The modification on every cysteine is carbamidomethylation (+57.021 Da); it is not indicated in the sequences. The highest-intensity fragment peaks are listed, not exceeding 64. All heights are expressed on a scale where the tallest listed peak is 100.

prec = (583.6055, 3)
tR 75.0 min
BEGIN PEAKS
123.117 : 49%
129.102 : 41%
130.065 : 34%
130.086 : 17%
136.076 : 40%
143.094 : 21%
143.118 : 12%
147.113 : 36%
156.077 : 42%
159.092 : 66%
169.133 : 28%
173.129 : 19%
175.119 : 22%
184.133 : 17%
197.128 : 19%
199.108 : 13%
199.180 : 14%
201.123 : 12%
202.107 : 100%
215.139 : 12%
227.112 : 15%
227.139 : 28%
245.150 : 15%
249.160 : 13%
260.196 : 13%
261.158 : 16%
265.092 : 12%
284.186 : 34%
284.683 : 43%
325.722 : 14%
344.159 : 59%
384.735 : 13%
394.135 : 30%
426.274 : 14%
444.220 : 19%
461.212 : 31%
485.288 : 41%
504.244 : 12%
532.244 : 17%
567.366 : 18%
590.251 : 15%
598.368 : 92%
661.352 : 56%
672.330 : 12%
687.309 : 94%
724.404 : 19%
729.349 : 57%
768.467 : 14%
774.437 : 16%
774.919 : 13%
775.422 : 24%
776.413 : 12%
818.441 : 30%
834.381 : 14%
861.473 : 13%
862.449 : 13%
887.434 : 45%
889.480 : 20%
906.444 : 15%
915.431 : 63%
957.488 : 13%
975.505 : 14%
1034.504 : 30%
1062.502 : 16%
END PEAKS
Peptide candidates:
1. LRDGETGWFPESFAH | 99%
PTMs: none | Theoretical neutral mass: 1747.7954 Da | Bond coverage: 8 of 14 | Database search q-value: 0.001 | Protein match: Rho guanine nucleotide exchange factor 16 (Arhgef16, Q3U5C8) | Residues: 675-689 | Protein's organism: Mus musculus | Precursor neutral mass: 1747.795 Da | Order not fixed by the main ion series: L1-T6, S12-F13
Fragment matches: 156.077 y1; 159.092 immonium W; 227.112 y2; 344.159 y6++; 461.212 y4; 532.244 internal-PESFA; 590.251 y5; 672.330 b6; 687.309 y6; 729.349 b7; 834.381 y7; 887.434 a8; 915.431 b8; 1034.504 a9; 1062.502 b9

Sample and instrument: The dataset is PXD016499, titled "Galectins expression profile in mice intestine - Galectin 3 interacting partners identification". Source organism: Mus musculus. Conditions of this sample: strain: C57BL/6; material: jejunum enterocytes. Enzymatic digestion was performed using trypsin. Which fragmentation method? HCD.